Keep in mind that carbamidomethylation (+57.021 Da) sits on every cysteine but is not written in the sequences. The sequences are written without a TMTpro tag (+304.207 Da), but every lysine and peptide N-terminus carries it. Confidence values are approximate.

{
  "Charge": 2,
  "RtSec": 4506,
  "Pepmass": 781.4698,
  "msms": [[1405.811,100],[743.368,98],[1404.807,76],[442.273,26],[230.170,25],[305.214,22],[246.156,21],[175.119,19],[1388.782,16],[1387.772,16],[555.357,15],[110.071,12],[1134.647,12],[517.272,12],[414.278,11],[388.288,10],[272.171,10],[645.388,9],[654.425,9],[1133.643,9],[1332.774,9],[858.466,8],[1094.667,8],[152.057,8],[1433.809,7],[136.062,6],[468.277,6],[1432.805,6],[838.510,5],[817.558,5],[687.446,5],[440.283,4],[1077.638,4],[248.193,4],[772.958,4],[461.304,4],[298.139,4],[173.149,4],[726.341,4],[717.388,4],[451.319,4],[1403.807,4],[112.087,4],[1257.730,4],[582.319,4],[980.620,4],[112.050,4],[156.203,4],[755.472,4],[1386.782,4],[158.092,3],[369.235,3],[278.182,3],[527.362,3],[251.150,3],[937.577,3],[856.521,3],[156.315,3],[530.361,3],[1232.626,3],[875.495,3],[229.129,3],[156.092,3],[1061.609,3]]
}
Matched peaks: 175.12 y_1+ +R, 272.17 y_2+ +P, 817.56 y_4+ +LK, 980.62 y_5+ +Y, 1094.67 y_6+ +N, 468.28 b_1+ +Y, 582.32 b_2+ +N, 858.47 b_4+ +YL, 158.09 y_1-NH3+, 687.45 y_3-NH3+, 1077.64 y_6-NH3+, 440.28 a_1+, 717.39 a_3+, 772.96 precursor-NH3++, 112.09 immonium R-NH3, 305.21 whole tag
Suggested sequence: YNYLKPR
Est. probability: 90%
PTMs: only the fixed ones; Formula: C61[13C]14H118N14[15N]4O17; Calculated mass: 1560.9273 Da; Error: -1.5 ppm; Matched intensity: 16%; Cleavages seen: 6 of 6; Protein match: ATP synthase F(0) complex subunit e, mitochondrial (ATP5ME, P56385); Location: 30-36; Measured neutral mass: 1560.925 Da

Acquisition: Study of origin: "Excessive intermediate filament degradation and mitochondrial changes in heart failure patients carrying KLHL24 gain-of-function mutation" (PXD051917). The sample is from Homo sapiens. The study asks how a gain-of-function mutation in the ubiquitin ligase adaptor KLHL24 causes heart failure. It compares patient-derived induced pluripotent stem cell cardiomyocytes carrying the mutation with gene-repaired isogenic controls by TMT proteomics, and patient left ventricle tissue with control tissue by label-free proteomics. Proteins were subjected to digestion with trypsin. These are HCD spectra acquired on Orbitrap Exploris 480.